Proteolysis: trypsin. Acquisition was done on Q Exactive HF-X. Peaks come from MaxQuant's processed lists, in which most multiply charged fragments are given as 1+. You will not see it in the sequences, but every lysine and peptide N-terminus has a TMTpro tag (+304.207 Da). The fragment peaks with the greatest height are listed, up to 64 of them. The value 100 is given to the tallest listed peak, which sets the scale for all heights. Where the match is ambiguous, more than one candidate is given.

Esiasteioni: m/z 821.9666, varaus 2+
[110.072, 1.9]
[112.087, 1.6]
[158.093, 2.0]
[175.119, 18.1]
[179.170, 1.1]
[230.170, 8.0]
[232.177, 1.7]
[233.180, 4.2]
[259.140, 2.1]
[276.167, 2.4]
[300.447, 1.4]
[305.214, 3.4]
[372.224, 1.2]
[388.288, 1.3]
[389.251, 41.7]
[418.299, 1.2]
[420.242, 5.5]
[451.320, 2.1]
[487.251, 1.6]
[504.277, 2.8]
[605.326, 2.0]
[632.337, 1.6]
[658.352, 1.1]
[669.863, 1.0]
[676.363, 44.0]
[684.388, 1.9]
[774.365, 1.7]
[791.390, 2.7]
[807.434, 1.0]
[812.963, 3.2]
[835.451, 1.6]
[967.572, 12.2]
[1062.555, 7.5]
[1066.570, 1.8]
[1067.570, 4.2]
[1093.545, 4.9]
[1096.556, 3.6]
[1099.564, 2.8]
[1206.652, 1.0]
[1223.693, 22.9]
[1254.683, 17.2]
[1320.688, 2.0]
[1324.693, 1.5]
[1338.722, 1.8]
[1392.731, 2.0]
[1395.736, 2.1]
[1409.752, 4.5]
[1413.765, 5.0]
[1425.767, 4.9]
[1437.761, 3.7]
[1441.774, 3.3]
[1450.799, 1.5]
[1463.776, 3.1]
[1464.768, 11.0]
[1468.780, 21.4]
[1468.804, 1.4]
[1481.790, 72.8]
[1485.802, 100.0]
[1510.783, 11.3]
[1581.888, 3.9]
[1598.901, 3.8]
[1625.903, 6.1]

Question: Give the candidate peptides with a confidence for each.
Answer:
  DKDATDLTR | 99%

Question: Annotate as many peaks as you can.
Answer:
m/z 676.363: y6
m/z 389.251: y3
m/z 1223.693: y8
m/z 175.119: y1
m/z 1254.683: b6
m/z 967.572: b3
m/z 420.242: b1
m/z 305.214: tag ion
m/z 812.963: precursor-18^2
m/z 504.277: y4
m/z 791.390: y7
m/z 276.167: y2
m/z 259.140: y2-17
m/z 605.326: y5
m/z 158.093: y1-17
m/z 684.388: b7^2
m/z 774.365: y7-17
m/z 112.087: R-17 immonium
m/z 487.251: y4-17
m/z 1450.799: b8-18
m/z 1468.804: b8
m/z 372.224: y3-17
m/z 658.352: y6-18

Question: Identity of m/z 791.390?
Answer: Ion y7 is the peak at m/z 791.390: the last 7 residues (DATDLTR), charge 1+.

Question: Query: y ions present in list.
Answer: y1, y2, y3, y4, y5, y6, y7 and y8.

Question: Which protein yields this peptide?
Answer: Titin (TTN, Q8WZ42), residues 19165 to 19173.

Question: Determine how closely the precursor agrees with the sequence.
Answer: Error +0.2 ppm vs. calculated m/z 821.9664.